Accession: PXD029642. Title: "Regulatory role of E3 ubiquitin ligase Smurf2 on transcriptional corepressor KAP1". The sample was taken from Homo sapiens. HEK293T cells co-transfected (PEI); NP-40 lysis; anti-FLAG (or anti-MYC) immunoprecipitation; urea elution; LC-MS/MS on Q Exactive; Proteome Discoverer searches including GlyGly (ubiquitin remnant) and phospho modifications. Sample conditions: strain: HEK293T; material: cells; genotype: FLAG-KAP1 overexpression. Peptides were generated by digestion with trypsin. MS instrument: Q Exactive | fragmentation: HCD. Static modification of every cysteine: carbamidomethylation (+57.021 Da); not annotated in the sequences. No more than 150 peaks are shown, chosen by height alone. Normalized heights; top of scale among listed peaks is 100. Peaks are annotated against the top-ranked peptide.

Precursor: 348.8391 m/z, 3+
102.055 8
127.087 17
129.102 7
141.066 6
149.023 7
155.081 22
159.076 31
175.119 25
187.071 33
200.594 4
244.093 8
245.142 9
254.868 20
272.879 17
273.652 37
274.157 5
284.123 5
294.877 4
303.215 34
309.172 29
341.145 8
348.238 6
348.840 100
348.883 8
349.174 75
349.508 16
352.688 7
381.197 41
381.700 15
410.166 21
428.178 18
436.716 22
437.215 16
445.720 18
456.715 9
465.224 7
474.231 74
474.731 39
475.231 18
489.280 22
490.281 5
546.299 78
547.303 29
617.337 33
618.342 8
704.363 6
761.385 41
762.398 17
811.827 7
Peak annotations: 175.119 (y1 +R), 303.215 (y2 +K), 489.280 (y4 +GE), 245.142 (y4²⁺), 546.299 (y5 +G), 273.652 (y5²⁺), 617.337 (y6 +A), 309.172 (y6²⁺), 704.363 (y7 +S), 352.688 (y7²⁺), 761.385 (y8 +G), 381.197 (y8²⁺), 445.720 (y9²⁺ +E), 474.231 (y10²⁺ +G), 155.081 (b2 +PG), 284.123 (b3 +E), 341.145 (b4 +G), 428.178 (b5 +S), 436.716 (y9-H2O²⁺), 465.224 (y10-H2O²⁺), 410.166 (b5-H2O), 127.087 (a2), 348.840 (precursor³⁺), 141.066 (int(SA-H2O)), 159.076 (int(SA)), 187.071 (int(GE)), 244.093 (int(GEG)), 102.055 (imm(E)), 274.157 (y5²⁺ iso1), 349.174 (precursor³⁺ iso1), 349.508 (precursor³⁺ iso2), 381.700 (y8²⁺ iso1), 437.215 (y9-H2O²⁺ iso1), 474.731 (y10²⁺ iso1), 475.231 (y10²⁺ iso2), 490.281 (y4 iso1), 547.303 (y5 iso1), 618.342 (y6 iso1)
Interpretation: PGEGSAGGEKR
How sure: high, 99%
Modified residues: none | Chemical formula: C41H69N15O17 | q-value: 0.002 | Source protein: Transcription intermediary factor 1-beta (TRIM28, Q13263) | Specificity: one end was not made by the enzyme